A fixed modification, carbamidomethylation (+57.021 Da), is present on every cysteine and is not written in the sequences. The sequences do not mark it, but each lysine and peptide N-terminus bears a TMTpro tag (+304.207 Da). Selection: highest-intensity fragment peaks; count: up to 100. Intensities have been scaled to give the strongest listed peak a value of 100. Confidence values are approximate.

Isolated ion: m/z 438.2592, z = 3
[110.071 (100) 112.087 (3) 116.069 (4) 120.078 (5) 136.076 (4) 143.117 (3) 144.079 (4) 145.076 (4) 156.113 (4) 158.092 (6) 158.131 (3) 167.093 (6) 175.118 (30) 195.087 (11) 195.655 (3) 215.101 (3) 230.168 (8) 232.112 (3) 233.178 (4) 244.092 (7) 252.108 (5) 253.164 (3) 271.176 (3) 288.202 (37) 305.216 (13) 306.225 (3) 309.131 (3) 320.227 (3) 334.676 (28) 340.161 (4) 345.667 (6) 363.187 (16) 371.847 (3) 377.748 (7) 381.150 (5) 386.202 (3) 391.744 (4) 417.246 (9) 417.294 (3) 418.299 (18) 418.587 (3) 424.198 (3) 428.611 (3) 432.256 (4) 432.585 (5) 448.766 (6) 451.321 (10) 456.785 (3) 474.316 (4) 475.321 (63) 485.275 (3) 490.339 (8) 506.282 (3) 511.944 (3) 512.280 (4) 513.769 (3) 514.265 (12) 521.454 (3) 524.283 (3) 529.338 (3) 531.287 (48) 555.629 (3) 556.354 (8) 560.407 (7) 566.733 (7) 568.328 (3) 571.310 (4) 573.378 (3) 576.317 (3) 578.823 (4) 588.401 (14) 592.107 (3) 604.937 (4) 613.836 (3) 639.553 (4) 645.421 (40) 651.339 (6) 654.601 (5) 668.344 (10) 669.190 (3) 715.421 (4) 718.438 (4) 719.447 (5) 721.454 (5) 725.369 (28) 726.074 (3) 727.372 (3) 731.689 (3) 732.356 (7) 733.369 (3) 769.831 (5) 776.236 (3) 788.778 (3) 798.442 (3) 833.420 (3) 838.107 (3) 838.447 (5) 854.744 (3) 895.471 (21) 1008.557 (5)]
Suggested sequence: LGLGHNQ[+0.9840]IR 99%
Mods: deamidation on Q7; Elemental formula: C51[13C]7H98N16[15N]2O16; Theoretical neutral mass: 1311.7584 Da; Error: -2.0 ppm; From protein: Biglycan (BGN, P21810); Location: 258-266; Organism: Homo sapiens
Explained peaks: Imm-H at 110.071, b2 at 475.321, y4 at 531.287, b4 at 645.421, y2 at 288.202, y1 at 175.118, y6 at 725.369, y5++ at 334.676, y8 at 895.471, b1 at 418.299, y6++ at 363.187, b3 at 588.401, tag ion at 305.216, y4-NH3 at 514.265, int. GH at 195.087, y5 at 668.344, y3 at 417.246, a3 at 560.407, int. NQ[+0.9840] at 244.092, int. GH-CO at 167.093, y1-NH3 at 158.092, b6++ at 448.766, int. HN at 252.108, p-NH3+++ at 432.585, int. HNQ[+0.9840] at 381.150, y7 at 838.447, p-H2O+++ at 432.256, b5++ at 391.744, y2-NH3 at 271.176, Imm-R-NH3 at 112.087, int. GHN at 309.131

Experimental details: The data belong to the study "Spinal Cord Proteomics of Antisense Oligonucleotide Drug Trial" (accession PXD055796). The sample under study is from Homo sapiens. The digest was prepared with trypsin. Instrument: Orbitrap Astral, HCD.